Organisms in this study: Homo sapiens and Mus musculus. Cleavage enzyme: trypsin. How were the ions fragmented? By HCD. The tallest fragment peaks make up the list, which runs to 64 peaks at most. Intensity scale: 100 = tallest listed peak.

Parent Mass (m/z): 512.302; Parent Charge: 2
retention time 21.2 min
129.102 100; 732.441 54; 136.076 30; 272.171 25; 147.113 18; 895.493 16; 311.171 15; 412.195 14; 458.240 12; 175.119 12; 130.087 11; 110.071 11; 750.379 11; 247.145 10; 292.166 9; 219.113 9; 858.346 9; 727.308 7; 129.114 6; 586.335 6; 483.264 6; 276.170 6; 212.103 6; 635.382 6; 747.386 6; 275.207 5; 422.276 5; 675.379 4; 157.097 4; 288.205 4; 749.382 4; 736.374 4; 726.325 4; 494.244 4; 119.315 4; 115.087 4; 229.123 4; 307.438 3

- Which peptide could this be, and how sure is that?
  KYPNVFKK (prob. 99%)

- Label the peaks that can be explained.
  147.113: y1
275.207: y2
422.276: y3
635.382: y5
732.441: y6
895.493: y7
292.166: b2
129.102: y1-H2O
130.087: y1-NH3
311.171: internal PNV
458.240: internal PNVF
586.335: internal PNVFK
136.076: imm(Y)

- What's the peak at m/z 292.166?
  The peak at m/z 292.166 belongs to b2, i.e. the first 2 residues (KY), charge 1+.